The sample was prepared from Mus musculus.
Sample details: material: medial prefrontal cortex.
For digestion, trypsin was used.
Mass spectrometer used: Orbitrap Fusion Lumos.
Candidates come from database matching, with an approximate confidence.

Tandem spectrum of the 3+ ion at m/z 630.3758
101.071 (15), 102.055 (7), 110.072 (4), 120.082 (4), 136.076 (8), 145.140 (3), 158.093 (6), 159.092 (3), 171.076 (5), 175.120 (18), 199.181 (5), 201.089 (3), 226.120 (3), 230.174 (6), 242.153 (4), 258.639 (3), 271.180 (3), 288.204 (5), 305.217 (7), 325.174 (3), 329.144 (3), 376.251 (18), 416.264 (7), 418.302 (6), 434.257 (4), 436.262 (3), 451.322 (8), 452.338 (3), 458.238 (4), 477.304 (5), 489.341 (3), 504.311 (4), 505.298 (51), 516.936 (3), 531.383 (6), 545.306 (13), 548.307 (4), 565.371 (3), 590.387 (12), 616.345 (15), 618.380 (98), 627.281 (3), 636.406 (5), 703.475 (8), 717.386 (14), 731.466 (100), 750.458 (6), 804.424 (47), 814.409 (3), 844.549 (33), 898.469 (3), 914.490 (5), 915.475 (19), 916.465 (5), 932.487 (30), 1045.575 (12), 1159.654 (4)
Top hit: [+304.2071]-AELLLLQSTAEQLR
Assignment confidence: 99%
Modified residues: a TMTpro tag on the N-terminus; Theoretical neutral mass: 1888.0954 Da; Error: +5.4 ppm; Matched intensity: 78%; Backbone bonds with an ion: 13 of 13; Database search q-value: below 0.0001; From protein: Neuronal pentraxin receptor (Nptxr, Q99J85); Position in protein: 116-129; Organism: Mus musculus; Residues the ladder does not order: none
Matched peaks: 101.07 is immonium Q; 102.06 is immonium E; 158.09 is y1-NH3; 175.12 is y1; 201.09 is int(AE); 242.15 is int(LQ); 271.18 is y2-NH3; 288.20 is y2; 305.22 is tag ion; 376.25 is b1; 416.26 is y3; 477.30 is a2; 505.30 is b2; 545.31 is y4; 590.39 is a3; 616.35 is y5; 618.38 is b3; 703.48 is a4; 717.39 is y6; 731.47 is b4; 804.42 is y7; 844.55 is b5; 932.49 is y8; 1045.58 is y9